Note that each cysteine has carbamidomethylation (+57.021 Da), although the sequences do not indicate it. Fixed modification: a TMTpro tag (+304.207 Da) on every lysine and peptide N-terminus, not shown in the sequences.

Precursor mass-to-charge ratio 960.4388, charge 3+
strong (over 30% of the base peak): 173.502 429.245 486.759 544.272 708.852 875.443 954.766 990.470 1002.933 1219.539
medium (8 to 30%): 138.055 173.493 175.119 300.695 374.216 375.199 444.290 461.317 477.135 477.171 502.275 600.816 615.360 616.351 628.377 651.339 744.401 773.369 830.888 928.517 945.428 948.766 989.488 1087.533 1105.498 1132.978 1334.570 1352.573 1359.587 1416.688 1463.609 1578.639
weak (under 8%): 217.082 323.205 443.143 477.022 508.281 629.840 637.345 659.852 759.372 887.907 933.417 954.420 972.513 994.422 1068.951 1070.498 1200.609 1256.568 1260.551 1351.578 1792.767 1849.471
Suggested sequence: RPSPDDDLTDEDNDDMQ[+0.9840]LQAQR
Confidence: firm
PTMs: deamidation on Q17
Elemental formula: C109[13C]7H184N32[15N]2O49S
Calculated mass: 2878.2848 Da
Error: +3.4 ppm
Intensity explained: 72%
Cleavages seen: 18 of 21
From protein: E3 ubiquitin-protein ligase NEDD4 (Nedd4, P46935)
Ion assignments:
y1: 175.119
y3: 374.216
y4: 502.275
y5: 615.360
y6: 744.401
y7: 875.443
y8: 990.470
y9: 1105.498
y10: 1219.539
y11: 1334.570
y12: 1463.609
y13: 1578.639
y15: 1792.767
b1: 461.317
b3 2+: 323.205
b5 2+: 429.245
b6: 972.513
b6 2+: 486.759
b7: 1087.533
b7 2+: 544.272
b8 2+: 600.816
b9 2+: 651.339
b10: 1416.688
b10 2+: 708.852
b11 2+: 773.369
b12 2+: 830.888
b13 2+: 887.907
b14 2+: 945.428
b15 2+: 1002.933
b17 2+: 1132.978
b3-NH3: 628.377
b15-NH3 2+: 994.422
precursor-NH3 3+: 954.766
int TD: 217.082
int PDDD: 443.143

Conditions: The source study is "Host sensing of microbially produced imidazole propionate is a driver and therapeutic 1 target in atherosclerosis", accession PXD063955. The biological source of the sample is Mus musculus. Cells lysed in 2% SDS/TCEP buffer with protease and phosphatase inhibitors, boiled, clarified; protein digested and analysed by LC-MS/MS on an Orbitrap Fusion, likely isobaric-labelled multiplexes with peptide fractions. Protein digestion was performed with trypsin. Note that the data were acquired on Orbitrap Fusion with HCD fragmentation.